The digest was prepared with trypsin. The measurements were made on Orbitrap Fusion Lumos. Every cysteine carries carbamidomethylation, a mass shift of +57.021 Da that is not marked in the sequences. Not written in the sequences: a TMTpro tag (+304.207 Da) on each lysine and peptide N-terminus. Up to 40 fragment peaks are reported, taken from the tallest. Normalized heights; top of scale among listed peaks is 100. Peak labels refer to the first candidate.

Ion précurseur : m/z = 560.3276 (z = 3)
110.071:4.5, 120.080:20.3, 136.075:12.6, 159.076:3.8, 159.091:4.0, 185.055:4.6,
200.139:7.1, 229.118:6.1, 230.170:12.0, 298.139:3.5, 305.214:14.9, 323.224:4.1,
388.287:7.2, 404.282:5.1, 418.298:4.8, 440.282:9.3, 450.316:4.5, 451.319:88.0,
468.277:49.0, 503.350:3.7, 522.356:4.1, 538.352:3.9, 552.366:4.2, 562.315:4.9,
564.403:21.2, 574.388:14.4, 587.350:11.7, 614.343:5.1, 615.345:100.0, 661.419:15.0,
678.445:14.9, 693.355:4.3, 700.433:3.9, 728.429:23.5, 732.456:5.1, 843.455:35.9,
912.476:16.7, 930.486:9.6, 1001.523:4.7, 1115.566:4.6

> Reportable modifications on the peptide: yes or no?
Modifications to report: none.

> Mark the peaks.
y1 (451.319) | y2 (564.403) | y3 (678.445) | b1 (468.277) | b2 (615.345) | b3 (728.429) | b4 (843.455) | b5 (930.486) | b6 (1001.523) | b7 (1115.566) | y3-NH3 (661.419) | y4-NH3 (732.456) | b5-H2O (912.476) | a1 (440.282) | a2 (587.350) | a3 (700.433) | internal SA (159.076) | internal ID (229.118) | immonium F (120.080) | immonium Y (136.075) | intact tag (305.214)

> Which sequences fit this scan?
YFIDSANLK
Posterior probability: 0.99
Lower-ranked matches: n/a